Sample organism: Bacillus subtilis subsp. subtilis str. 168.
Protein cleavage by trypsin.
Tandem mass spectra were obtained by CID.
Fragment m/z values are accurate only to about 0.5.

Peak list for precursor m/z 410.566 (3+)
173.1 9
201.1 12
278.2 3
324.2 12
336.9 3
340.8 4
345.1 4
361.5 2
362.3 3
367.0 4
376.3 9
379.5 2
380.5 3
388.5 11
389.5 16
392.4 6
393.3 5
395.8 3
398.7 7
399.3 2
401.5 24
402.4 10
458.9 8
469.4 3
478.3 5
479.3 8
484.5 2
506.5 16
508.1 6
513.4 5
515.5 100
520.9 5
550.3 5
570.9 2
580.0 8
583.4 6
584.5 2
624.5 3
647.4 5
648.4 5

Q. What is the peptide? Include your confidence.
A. AELRLPAGTSSK 99%

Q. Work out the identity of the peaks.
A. 479.3 [y(5)+]; 550.3 [y(6)+]; 647.4 [y(7)+]; 324.2 [y(7)++]; 458.9 [y(9)++]; 515.5 [y(10)++]; 580.0 [y(11)++]; 201.1 [b(2)+]; 583.4 [b(5)+]; 340.8 [b(6)++]; 376.3 [b(7)++]; 506.5 [y(10)-H2O++]; 173.1 [a(2)+]; 584.5 [b(5)+ iso1]

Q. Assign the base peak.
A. The peak at m/z 515.5 is y(10)++: the last 10 residues (LRLPAGTSSK), charge 2+.